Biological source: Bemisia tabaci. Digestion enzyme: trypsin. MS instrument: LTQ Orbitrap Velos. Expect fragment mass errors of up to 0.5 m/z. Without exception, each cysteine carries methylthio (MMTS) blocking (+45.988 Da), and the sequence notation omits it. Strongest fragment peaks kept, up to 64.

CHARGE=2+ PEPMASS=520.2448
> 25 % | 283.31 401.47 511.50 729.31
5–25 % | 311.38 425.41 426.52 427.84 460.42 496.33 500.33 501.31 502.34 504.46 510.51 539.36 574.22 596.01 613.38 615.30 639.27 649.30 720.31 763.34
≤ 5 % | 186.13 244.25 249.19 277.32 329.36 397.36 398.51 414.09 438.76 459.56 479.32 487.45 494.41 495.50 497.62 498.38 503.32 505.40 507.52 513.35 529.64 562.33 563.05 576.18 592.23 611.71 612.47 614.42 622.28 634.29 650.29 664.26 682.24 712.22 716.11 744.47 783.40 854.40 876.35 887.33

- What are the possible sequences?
  YFNVDPER (98%)

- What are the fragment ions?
  401.47 y(3) +PER, 615.30 y(5) +VD, 729.31 y(6) +N, 311.38 b(2) +YF, 425.41 b(3) +N, 639.27 b(5) +VD, 498.38 y(4)-18, 622.28 b(5)-17, 283.31 a(2), 397.36 a(3), 496.33 a(4), 511.50 prec-18(2+), 426.52 b(3) iso1

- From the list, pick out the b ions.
  b2, b3 and b5.